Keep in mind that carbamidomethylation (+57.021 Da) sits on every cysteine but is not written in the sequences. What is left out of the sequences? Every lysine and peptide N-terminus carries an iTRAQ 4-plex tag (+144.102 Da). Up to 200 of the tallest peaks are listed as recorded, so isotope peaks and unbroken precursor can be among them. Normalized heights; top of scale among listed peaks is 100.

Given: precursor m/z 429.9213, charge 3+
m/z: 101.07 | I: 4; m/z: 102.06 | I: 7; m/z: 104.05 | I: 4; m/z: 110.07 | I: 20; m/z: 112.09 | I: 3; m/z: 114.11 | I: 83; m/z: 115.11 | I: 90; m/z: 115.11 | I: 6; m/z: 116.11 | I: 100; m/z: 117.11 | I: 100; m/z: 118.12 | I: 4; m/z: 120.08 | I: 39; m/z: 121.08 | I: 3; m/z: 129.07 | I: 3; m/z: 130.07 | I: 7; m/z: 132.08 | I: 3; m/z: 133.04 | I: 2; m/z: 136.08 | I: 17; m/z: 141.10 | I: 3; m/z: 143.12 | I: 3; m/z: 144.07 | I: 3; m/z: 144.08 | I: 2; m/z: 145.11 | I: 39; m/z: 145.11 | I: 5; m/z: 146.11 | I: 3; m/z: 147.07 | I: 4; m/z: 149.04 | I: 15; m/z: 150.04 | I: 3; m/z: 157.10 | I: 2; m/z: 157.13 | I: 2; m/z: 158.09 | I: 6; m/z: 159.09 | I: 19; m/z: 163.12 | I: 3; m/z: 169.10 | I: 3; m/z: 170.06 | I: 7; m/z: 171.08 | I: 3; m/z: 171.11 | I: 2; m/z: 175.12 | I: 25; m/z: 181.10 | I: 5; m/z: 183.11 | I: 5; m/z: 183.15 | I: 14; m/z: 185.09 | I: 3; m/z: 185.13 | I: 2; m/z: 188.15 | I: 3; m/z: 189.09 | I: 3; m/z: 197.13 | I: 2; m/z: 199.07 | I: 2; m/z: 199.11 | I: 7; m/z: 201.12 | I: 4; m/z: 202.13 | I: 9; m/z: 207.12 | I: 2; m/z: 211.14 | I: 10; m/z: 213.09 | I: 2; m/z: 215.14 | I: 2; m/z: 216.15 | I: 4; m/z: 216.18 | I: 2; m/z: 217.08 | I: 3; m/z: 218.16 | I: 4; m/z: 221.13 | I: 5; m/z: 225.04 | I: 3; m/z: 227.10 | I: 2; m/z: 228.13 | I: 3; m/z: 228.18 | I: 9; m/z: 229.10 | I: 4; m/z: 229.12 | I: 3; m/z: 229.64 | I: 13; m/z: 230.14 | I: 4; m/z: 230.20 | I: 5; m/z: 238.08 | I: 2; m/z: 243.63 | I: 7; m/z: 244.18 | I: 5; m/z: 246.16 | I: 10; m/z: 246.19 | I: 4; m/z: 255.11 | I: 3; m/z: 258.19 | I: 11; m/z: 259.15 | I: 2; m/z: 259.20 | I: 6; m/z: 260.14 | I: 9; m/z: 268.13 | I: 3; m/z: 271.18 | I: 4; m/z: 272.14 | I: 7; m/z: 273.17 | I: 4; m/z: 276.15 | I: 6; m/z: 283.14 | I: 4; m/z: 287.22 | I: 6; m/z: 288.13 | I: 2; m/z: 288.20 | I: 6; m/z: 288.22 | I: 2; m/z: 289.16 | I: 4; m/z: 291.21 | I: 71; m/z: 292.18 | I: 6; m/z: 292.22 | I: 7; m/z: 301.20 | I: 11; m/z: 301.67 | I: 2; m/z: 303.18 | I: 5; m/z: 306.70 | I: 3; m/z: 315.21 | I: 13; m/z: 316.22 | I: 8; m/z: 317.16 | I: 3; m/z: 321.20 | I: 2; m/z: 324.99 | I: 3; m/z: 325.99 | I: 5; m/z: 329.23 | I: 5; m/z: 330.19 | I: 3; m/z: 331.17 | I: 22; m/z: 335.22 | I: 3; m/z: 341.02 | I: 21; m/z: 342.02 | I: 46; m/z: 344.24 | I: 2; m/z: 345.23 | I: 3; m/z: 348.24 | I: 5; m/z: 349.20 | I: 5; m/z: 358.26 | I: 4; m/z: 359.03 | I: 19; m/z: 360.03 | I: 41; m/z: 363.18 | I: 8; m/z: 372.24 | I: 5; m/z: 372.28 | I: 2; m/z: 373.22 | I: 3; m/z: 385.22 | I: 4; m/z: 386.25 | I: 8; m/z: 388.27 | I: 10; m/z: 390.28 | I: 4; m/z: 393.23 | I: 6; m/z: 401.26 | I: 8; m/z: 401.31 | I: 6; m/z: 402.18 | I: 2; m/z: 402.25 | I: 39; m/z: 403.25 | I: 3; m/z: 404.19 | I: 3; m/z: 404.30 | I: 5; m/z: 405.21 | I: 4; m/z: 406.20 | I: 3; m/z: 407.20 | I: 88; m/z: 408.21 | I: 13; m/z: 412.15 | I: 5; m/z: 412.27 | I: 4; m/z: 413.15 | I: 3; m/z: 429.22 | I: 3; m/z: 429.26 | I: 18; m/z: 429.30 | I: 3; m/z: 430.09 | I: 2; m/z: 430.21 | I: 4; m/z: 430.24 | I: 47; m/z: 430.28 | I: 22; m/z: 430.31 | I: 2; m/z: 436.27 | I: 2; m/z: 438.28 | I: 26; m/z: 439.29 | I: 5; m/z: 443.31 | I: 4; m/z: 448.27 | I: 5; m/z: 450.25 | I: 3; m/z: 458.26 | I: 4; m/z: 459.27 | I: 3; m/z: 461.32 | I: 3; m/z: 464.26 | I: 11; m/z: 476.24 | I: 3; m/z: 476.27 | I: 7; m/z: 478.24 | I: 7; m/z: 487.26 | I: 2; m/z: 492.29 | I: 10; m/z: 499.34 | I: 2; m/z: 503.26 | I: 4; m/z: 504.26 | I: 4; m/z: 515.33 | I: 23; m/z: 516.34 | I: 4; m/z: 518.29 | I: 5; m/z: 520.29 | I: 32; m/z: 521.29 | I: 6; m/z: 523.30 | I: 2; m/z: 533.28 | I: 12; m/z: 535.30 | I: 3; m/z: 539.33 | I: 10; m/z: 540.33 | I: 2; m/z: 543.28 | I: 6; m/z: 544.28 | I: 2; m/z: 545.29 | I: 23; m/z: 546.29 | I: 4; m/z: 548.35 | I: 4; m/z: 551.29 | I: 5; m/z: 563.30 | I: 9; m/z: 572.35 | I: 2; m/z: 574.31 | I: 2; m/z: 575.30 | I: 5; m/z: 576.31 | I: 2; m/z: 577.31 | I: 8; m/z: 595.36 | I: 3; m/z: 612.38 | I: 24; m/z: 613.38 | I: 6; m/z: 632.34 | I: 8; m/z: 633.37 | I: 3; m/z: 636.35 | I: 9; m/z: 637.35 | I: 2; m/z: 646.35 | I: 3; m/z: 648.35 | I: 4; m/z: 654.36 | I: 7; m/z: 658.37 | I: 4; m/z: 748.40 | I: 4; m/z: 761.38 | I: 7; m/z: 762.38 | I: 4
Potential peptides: {"MSLSLPLINR": "90%"}
Modified residues: only the fixed ones
Formula: C54[13C]3H102N15[15N]O15S
Mass error: -6.3 ppm
Cleavages seen: 9 of 9
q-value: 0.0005
Species: Mus musculus
Observed mass: 1286.742 Da
Marked peaks:
y1 +R 175.12
y2 +N 289.16
y3 +I 402.25
y4 +L 515.33
y5 +P 612.38
y5²⁺ 306.70
b1 +M 276.15
b2 +S 363.18
b3 +L 476.27
b4 +S 563.30
y1-NH3 158.09
y2-NH3 272.14
y3-NH3 385.22
y5-NH3 595.36
b3-H2O 458.26
b4-H2O 545.29
b5-H2O 658.37
a3 448.27
a4 535.30
Imm-M 104.05
Imm-R-NH3 112.09
cleaved tag 145.11
reporter 114.11
reporter 115.11
reporter 115.11
reporter 116.11
reporter 117.11
reporter+i 118.12
cleaved tag+i 146.11
y3+i 403.25
y4+i 516.34
b4-H2O+i 546.29
y5+i 613.38

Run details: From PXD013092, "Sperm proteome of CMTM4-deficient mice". The sample material stems from Mus musculus. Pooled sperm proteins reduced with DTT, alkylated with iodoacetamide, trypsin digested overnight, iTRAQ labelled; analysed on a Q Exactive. Sample conditions: material: sperm; itraq mix: Cmtm4 knockout and wild type. The peptides come from proteins digested with trypsin. Recorded on Q Exactive.